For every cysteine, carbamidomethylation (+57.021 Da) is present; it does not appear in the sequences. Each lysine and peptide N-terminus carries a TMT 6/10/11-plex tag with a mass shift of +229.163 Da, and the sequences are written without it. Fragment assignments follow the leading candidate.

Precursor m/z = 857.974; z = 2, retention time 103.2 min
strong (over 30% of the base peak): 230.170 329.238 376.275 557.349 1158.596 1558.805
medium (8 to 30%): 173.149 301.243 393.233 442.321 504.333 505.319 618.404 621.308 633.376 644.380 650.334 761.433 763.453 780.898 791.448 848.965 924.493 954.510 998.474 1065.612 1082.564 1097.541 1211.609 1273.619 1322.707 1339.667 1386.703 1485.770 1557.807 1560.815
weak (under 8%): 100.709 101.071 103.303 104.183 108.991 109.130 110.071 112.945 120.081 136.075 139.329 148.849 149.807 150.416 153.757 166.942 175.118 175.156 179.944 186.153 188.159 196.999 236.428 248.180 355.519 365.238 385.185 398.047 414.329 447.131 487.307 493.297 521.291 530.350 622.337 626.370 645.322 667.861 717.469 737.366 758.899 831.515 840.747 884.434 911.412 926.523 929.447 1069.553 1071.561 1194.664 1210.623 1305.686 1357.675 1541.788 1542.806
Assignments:
| m/z | ion |
|---|---|
| 376.275 | y(1) |
| 505.319 | y(2) |
| 618.404 | y(3) |
| 717.469 | y(4) |
| 831.515 | y(5) |
| 1065.612 | y(7) |
| 1194.664 | y(8) |
| 1322.707 | y(9) |
| 393.233 | b(1) |
| 521.291 | b(2) |
| 650.334 | b(3) |
| 737.366 | b(4) |
| 884.434 | b(5) |
| 998.474 | b(6) |
| 1097.541 | b(7) |
| 1210.623 | b(8) |
| 1339.667 | b(9) |
| 487.307 | y(2)-H2O |
| 1305.686 | y(9)-NH3 |
| 365.238 | a(1) |
| 493.297 | a(2) |
| 622.337 | a(3) |
| 1069.553 | a(7) |
| 848.965 | parent-H2O^2+ |
| 101.071 | immonium Q |
| 120.081 | immonium F |
| 136.075 | immonium Y |
| 230.170 | whole tag |
Possible peptides:
- YQESFNVIEK, 99%
Elemental formula: C73[13C]8H125N15[15N]2O23 | Cleavages seen: 9 of 9 | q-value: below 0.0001 | Protein match: Enoyl-CoA hydratase 1 (ECH1, A0ABI8AAK7) | Protein's organism: Felis catus | Precursor neutral mass: 1713.933 Da | Residues the ladder does not order: none

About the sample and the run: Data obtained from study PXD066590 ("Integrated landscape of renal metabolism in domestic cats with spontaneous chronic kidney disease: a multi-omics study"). Sample organism: Felis catus. Sample details: material: kidney cortex. Proteins were cut into peptides with trypsin. Run on Orbitrap Fusion Lumos.